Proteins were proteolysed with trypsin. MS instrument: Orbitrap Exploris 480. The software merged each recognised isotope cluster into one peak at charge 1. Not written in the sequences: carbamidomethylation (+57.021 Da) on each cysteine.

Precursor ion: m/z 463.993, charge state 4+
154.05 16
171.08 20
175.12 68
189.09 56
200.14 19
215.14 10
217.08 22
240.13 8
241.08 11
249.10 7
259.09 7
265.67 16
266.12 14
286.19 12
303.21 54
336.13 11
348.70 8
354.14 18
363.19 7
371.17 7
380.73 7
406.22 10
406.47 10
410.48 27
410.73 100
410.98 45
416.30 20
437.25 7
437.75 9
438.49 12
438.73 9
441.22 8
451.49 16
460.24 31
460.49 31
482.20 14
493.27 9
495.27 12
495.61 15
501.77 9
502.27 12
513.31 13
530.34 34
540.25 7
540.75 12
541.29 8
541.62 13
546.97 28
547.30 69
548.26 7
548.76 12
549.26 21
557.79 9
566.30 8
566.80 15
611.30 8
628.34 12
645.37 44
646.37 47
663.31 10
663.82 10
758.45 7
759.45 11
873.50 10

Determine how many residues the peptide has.
15 amino acid residues.

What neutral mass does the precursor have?
1851.943 Da, from (m/z − 1.00728) × 4.

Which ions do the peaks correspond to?
* 175.12 = y1+
* 303.21 = y2+
* 416.30 = y3+
* 530.34 = y4+
* 265.67 = y4++
* 645.37 = y5+
* 758.45 = y6+
* 217.08 = b2+
* 354.14 = b3+
* 482.20 = b4+
* 548.26 = b9++
* 286.19 = y2-NH3+
* 200.14 = y3-NH3++
* 513.31 = y4-NH3+
* 628.34 = y5-NH3+
* 336.13 = b3-H2O+
* 189.09 = a2+

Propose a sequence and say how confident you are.
SEHQKLEENIDNIKR
Match probability: 99%

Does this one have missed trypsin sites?
2 missed: after K5 and K14.